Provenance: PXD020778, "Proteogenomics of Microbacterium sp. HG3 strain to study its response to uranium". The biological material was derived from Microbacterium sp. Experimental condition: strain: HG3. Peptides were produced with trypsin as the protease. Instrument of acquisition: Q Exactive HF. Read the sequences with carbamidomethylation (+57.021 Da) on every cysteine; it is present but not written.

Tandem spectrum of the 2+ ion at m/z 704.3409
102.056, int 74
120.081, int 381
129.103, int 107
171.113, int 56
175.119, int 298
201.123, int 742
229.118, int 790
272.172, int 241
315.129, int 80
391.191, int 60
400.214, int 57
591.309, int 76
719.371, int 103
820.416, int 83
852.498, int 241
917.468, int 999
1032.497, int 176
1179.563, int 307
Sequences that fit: {"VEFDPTQTVSER": 0.99}
Monoisotopic mass: 1406.6678 Da
Mass error: -0.4 ppm
Neutral mass: 1406.667 Da
Residues whose order the peaks leave open: V1-E2, T8-V9, S10-E11
Explained peaks:
102.056, int 74 [imm(E)]
120.081, int 381 [imm(F)]
129.103, int 107 [unassigned]
171.113, int 56 [unassigned]
175.119, int 298 [y1]
201.123, int 742 [a2]
229.118, int 790 [b2]
272.172, int 241 [unassigned]
315.129, int 80 [unassigned]
391.191, int 60 [y3]
400.214, int 57 [unassigned]
591.309, int 76 [y5]
719.371, int 103 [y6]
820.416, int 83 [y7]
852.498, int 241 [unassigned]
917.468, int 999 [y8]
1032.497, int 176 [y9]
1179.563, int 307 [y10]